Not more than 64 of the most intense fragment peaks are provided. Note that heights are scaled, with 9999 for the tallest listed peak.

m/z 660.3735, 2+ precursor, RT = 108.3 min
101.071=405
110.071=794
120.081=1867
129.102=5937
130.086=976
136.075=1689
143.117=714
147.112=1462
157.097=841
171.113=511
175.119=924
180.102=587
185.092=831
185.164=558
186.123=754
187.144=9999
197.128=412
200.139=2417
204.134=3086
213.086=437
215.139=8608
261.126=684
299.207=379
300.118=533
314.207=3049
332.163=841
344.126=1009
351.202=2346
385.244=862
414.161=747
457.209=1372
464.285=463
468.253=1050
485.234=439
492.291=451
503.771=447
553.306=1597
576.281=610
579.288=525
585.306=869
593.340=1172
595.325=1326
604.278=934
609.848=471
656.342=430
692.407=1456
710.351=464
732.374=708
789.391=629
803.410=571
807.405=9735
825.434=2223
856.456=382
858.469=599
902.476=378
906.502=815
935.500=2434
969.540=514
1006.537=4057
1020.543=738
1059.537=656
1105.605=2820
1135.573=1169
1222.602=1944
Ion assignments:
187.144: a(2)
807.405: y(7)
215.139: b(2)
129.102: y(1)-H2O
1006.537: y(9)
204.134: y(2)
314.207: b(3)
1105.605: y(10)
935.500: y(8)
200.139: internal AK
351.202: y(3)
120.081: F immonium
553.306: y(10)++
147.112: y(1)
457.209: internal PDML
595.325: y(5)
468.253: y(8)++
344.126: internal PDM
130.086: y(1)-NH3
604.278: internal PDMLF
385.244: b(4)
185.092: internal PD-CO
186.123: y(2)-H2O
143.117: internal VA-CO
789.391: y(7)-H2O
969.540: b(9)
171.113: internal VA
609.848: y(11)++
710.351: y(6)
464.285: y(4)
503.771: y(9)++
213.086: internal PD
197.128: b(2)-H2O
856.456: b(8)
299.207: internal VAK
Proposed sequence: TLVAKPDMLFGK
Certainty: 99%
Alternative assignments: -
Modifications: none; Mass error: +0.4 ppm; Explained intensity: 75%; Bonds covered: 11 of 11; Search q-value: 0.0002; Neutral mass: 1318.732 Da; Residues whose order the peaks leave open: none

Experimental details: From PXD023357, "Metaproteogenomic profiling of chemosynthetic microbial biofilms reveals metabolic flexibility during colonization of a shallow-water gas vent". Digested with trypsin.